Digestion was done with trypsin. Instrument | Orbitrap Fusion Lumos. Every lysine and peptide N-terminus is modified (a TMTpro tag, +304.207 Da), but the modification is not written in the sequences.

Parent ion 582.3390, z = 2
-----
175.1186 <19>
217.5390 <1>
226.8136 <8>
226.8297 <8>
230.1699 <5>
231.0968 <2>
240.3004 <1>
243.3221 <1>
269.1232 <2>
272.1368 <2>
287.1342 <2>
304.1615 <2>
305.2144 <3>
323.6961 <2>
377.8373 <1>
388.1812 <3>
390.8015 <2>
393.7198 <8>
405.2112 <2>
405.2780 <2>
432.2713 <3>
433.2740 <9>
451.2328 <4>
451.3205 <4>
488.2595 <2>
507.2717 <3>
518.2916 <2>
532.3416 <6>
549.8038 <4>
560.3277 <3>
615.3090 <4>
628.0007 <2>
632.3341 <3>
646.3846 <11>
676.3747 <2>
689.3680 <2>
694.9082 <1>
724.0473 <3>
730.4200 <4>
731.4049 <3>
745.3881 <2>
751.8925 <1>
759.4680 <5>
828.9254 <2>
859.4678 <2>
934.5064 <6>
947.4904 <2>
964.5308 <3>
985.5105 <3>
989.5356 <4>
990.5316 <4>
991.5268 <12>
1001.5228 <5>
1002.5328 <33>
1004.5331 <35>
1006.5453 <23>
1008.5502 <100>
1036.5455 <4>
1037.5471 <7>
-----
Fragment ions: y_1 +R = 175.12; y_2 +E = 304.16; y_3 +T = 405.21; y_4 +L = 518.29; y_5 +N = 632.33; y_6 +V = 731.40; b_1 +Q = 433.27; b_2 +V = 532.34; b_3 +N = 646.38; b_4 +L = 759.47; y_2-NH3 = 287.13; y_3-NH3 = 388.18; y_5-NH3 = 615.31; a_1 = 405.28; whole tag = 305.21
Candidate sequences:
- QVNLTER (confidence 99%)
Modifications: only the fixed ones
Formula: C43[13C]7H87N13[15N]2O16
Precursor error: +0.3 ppm
Explained intensity: 19%
Backbone bonds with an ion: 6 of 6
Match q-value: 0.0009
Precursor neutral mass: 1162.663 Da
Stretches of unproven order: none